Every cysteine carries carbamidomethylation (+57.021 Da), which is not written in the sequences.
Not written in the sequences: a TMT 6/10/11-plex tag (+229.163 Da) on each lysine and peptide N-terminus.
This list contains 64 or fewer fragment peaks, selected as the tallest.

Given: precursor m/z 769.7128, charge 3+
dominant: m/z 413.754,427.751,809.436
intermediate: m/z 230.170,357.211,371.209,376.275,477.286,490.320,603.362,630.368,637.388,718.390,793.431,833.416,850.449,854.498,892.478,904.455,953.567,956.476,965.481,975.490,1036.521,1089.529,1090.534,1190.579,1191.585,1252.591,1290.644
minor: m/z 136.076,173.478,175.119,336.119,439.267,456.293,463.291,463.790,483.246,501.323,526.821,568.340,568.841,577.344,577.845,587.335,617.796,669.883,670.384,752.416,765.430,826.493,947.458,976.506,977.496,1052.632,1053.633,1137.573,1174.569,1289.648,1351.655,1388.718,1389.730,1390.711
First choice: GTLEYGDATDVM(ox)GDFNK
Conf.: 99%
PTMs: oxidation on M12; Calculated monoisotopic mass: 2306.1142 Da; Precursor error: +1.0 ppm; Matched intensity: 36%; Backbone bonds with an ion: 14 of 16; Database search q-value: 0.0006; Residues whose order the peaks leave open: G1-L3
Fragment ions:
mz,ion
136.076,imm(Y)
230.170,cleaved tag
336.119,internal YGD
376.275,y1
490.320,y2
501.323,b3
630.368,b4
637.388,y3
752.416,y4
765.430,a5
793.431,b5
809.436,y5
850.449,b6
892.478,y6-CH4SO
947.458,b7-H2O
956.476,y6
965.481,b7
1036.521,b8
1137.573,b9
1252.591,b10
1351.655,b11

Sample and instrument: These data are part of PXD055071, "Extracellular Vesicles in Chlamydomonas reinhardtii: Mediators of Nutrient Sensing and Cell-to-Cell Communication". The specimen is from Chlamydomonas reinhardtii. Recorded for this sample: material: extracellular vesicles from culture medium. Proteolytic enzyme: trypsin. Spectra from Orbitrap Fusion, fragmentation method HCD.